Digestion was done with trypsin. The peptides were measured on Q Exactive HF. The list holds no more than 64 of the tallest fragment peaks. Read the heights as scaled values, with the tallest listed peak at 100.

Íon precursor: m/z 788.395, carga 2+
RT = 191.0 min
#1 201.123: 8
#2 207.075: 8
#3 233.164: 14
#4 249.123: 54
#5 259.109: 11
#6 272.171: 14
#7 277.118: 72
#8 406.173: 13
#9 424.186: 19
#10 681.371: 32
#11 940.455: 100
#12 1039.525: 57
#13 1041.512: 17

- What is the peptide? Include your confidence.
  EFFLVGSDYVFPR
Assignment confidence: 99%

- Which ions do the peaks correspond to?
  a2 (249.123), b2-H2O (259.109), y2 (272.171), b2 (277.118), b3-H2O (406.173), b3 (424.186), y5 (681.371), y8 (940.455), y9 (1039.525)